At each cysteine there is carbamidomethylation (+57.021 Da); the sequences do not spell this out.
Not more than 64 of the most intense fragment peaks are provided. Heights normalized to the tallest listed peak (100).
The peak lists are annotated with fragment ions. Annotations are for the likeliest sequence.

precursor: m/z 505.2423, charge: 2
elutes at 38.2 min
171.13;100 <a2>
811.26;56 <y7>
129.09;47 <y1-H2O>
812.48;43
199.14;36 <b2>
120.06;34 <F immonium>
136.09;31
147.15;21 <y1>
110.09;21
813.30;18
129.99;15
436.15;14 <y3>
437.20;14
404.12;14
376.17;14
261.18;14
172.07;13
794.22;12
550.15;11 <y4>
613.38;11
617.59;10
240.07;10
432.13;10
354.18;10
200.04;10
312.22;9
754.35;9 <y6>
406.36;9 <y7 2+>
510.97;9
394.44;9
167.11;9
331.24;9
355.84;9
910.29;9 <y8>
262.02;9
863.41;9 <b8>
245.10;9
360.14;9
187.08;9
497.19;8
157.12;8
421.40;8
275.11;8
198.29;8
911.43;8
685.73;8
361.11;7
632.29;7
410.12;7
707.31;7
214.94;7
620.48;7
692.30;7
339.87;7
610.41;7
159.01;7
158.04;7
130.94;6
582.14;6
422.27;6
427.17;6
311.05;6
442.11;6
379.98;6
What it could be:
#1 VVGGFNCEK | high
Modified residues: only the fixed ones; Mass error: +0.2 ppm; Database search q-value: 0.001; Neutral mass: 1008.470 Da; Residues the ladder does not order: G4-F5, C7-E8

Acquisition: The sample was obtained from Mus musculus. Enzyme: trypsin. Expect fragment mass errors of up to 0.5 m/z.